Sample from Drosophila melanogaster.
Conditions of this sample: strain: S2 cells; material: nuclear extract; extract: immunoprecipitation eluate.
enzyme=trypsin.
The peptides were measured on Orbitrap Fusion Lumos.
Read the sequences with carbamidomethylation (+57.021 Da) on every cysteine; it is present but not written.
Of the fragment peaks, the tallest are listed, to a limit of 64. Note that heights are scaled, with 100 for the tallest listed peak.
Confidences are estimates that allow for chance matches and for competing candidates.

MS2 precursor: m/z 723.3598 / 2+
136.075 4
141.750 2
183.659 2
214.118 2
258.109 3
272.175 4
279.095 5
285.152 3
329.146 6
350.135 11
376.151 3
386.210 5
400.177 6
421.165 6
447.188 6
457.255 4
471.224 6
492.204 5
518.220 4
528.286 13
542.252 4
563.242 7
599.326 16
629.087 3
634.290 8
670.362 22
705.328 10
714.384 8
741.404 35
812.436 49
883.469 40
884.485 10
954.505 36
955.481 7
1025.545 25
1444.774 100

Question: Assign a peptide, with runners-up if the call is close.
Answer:
1. YDAAAAAAAAAAANPR	high

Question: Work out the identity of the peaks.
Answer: y9 at 812.436, y10 at 883.469, y11 at 954.505, y8 at 741.404, y12 at 1025.545, y7 at 670.362, y6 at 599.326, y5 at 528.286, b3 at 350.135, b8 at 705.328, b7 at 634.290, b6 at 563.242, b4 at 421.165, int DAAA at 329.146, b2 at 279.095, b5 at 492.204, y3 at 386.210, y4 at 457.255, immonium Y at 136.075, y2 at 272.175, int DAA at 258.109, int AAA at 214.118